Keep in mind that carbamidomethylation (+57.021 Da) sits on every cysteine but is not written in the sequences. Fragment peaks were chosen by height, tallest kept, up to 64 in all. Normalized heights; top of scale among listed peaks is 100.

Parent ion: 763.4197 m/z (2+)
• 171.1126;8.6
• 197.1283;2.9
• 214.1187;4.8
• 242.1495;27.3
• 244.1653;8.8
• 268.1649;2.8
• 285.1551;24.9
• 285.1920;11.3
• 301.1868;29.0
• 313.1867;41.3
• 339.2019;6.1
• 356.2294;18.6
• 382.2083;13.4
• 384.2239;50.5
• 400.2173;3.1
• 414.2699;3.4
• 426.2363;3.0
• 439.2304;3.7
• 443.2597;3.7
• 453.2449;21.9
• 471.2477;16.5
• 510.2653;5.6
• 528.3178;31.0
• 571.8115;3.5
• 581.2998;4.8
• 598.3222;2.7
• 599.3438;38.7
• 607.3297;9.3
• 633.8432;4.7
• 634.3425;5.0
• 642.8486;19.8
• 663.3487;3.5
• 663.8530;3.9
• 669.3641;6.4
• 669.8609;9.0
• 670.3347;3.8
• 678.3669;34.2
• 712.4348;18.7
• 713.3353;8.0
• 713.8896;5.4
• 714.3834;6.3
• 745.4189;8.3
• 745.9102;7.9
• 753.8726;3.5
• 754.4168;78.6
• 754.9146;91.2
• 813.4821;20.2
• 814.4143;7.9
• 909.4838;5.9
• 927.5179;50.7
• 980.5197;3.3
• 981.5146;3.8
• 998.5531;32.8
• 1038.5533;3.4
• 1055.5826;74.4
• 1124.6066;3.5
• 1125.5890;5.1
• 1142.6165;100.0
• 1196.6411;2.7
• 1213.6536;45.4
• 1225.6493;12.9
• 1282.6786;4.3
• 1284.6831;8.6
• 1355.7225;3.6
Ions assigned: 244.1653 [y2 +PK], 301.1868 [y3 +G], 414.2699 [y4 +L], 528.3178 [y6 +GG], 712.4348 [y8 +LA], 813.4821 [y9 +T], 927.5179 [y10 +N], 998.5531 [y11 +A], 1055.5826 [y12 +G], 1142.6165 [y13 +S], 571.8115 [y13^2], 1213.6536 [y14 +A], 607.3297 [y14^2], 1284.6831 [y15 +A], 642.8486 [y15^2], 1355.7225 [y16 +A], 678.3669 [y16^2], 713.8896 [y17^2 +A], 171.1126 [b2 +VA], 242.1495 [b3 +A], 313.1867 [b4 +A], 384.2239 [b5 +A], 1225.6493 [b15], 1282.6786 [b16 +G], 1038.5533 [y12-17], 1124.6066 [y13-18], 1125.5890 [y13-17], 598.3222 [y14-18^2], 633.8432 [y15-18^2], 669.3641 [y16-18^2], 453.2449 [b6-18], 510.2653 [b7-18], 581.2998 [b8-18], 909.4838 [b11-18], 980.5197 [b12-18], 285.1920 [a4], 356.2294 [a5], 754.4168 [p-18^2], 214.1187 [int(AAA)], 268.1649 [int(LGP)], 285.1551 [int(AAAA)], 400.2173 [int(ANTL)], 634.3425 [y15-18^2 13C], 669.8609 [y16-18^2 13C], 754.9146 [p-18^2 13C], 981.5146 [b12-18 13C]
Best match: VAAAASGANTLAGGLGPK
Confidence in the match: 0.99
Alternatives: none found
Calculated monoisotopic mass: 1524.8260 Da
Matched intensity: 87%
Bond coverage: 14 of 17
Precursor neutral mass: 1524.825 Da
Order not shown by the fragments: L11-A12, P17-K18

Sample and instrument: The sample: run type: standard. Fragmentation | HCD. The sample consists of synthetic peptides.